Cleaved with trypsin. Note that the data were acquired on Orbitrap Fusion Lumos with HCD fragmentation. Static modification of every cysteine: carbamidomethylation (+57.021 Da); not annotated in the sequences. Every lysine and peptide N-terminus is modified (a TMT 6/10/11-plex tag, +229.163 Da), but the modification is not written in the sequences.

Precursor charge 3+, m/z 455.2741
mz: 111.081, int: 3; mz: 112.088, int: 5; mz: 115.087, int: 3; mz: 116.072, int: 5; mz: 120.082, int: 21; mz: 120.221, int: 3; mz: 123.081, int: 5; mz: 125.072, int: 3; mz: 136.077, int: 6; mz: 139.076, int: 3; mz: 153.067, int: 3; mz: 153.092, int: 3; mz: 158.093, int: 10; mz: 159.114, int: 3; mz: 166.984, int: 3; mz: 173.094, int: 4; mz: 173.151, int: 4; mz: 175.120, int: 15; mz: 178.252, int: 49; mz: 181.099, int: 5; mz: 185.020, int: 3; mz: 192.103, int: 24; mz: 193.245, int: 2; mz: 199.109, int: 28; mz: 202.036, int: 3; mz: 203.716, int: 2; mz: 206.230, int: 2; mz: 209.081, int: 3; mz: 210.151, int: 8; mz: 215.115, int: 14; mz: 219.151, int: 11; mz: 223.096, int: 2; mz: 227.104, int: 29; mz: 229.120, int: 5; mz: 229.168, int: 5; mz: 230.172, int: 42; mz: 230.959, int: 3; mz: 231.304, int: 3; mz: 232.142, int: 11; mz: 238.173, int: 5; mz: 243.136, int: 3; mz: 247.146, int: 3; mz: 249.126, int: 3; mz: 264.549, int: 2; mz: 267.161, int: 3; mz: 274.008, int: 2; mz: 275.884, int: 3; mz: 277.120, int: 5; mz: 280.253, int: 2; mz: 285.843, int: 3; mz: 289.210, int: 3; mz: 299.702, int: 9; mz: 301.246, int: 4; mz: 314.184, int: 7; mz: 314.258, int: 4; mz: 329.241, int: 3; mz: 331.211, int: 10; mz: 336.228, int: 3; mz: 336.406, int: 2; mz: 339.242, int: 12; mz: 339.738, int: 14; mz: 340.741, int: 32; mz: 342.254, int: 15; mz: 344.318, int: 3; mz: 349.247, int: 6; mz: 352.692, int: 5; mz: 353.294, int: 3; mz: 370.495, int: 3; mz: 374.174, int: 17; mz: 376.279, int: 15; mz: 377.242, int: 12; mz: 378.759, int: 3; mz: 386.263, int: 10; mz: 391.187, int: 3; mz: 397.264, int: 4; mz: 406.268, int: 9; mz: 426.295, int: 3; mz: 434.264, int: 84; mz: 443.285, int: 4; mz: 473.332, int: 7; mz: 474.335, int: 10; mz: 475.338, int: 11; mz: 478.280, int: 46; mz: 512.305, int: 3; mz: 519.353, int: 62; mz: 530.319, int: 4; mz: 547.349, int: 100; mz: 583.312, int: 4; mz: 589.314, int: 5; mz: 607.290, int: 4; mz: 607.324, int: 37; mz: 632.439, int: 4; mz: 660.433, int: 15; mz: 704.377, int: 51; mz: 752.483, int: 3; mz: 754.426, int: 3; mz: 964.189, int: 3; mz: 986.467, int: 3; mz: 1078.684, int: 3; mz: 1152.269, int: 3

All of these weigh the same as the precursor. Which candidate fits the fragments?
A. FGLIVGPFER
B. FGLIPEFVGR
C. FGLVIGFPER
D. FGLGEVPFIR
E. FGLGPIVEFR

B

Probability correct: 99%
Fragment assignments:
175.120,y1 +R
232.142,y2 +G
331.211,y3 +V
478.280,y4 +F
607.324,y5 +E
704.377,y6 +P
352.692,y6^2+
377.242,b1 +F
434.264,b2 +G
547.349,b3 +L
660.433,b4 +I
158.093,y1-NH3
215.115,y2-NH3
314.184,y3-NH3
589.314,y5-H2O
349.247,a1
406.268,a2
519.353,a3
632.439,a4
199.109,int. PE-CO
219.151,int. FV-CO
227.104,int. PE
247.146,int. FV
249.126,int. EF-CO
277.120,int. EF
374.174,int. PEF
112.088,imm. R-NH3
120.082,imm. F
230.172,whole tag